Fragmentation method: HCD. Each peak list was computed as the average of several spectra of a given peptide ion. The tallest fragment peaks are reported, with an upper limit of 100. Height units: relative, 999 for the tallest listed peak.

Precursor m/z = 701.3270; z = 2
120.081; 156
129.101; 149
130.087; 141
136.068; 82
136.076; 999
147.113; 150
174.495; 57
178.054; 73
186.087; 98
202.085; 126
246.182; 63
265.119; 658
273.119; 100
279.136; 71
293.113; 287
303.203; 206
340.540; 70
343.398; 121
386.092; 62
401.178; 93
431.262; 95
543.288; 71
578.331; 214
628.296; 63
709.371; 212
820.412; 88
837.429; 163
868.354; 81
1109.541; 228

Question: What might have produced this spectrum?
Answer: YESGQQMFQGVK [0.99]

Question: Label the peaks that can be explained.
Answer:
147.113: y1
246.182: y2
303.203: y3
431.262: y4
578.331: y5
709.371: y6
837.429: y7
1109.541: y10
293.113: b2
129.101: y1-H2O
130.087: y1-NH3
265.119: a2
186.087: GQ internal
273.119: SGQ internal
401.178: SGQQ internal
120.081: imm. F
136.076: imm. Y

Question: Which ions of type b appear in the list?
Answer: b2.

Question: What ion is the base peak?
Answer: The ion at m/z 136.076 is imm. Y, corresponding to the immonium ion of tyrosine.